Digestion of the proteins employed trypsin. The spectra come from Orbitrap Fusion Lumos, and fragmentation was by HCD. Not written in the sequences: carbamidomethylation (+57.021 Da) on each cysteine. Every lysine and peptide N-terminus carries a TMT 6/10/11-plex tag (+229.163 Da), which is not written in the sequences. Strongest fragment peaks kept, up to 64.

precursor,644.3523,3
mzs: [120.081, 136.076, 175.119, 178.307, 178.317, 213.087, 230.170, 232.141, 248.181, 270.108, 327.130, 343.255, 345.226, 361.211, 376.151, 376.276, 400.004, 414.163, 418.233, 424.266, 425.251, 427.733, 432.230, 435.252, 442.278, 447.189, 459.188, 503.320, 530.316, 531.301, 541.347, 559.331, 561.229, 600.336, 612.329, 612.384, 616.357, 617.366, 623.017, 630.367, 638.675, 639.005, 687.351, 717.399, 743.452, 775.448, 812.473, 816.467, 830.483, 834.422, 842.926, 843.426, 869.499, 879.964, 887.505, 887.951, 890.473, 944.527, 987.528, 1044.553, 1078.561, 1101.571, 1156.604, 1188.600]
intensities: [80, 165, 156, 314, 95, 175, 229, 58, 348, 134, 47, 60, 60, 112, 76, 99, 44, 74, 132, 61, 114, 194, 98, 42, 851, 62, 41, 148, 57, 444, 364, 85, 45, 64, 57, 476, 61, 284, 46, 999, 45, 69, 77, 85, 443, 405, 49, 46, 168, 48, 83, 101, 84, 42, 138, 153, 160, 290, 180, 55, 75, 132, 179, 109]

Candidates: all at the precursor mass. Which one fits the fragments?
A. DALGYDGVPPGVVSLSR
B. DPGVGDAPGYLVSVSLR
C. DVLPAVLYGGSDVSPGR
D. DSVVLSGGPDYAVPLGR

D = DSVVLSGGPDYAVPLGR. Match counts for b and y ions: 1 for A, 1 for B, 2 for C and 20 for D.

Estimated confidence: 0.99
Assignments: 136.076 (Imm-Y), 175.119 (y1), 213.087 (internal PD), 230.170 (whole tag), 232.141 (y2), 270.108 (internal GPD), 327.130 (internal GGPD), 345.226 (y3), 376.151 (internal PDY), 424.266 (y4-H2O), 425.251 (y4-NH3), 432.230 (b2), 442.278 (y4), 447.189 (internal PDYA), 531.301 (b3), 541.347 (y5), 612.384 (y6), 630.367 (b4), 638.675 (p-NH3^3+), 639.005 (p-NH3^3+ iso1), 743.452 (b5), 775.448 (y7), 812.473 (b6-H2O), 830.483 (b6), 869.499 (b7-H2O), 887.505 (b7), 890.473 (y8), 944.527 (b8), 987.528 (y9), 1044.553 (y10), 1101.571 (y11), 1156.604 (b10), 1188.600 (y12)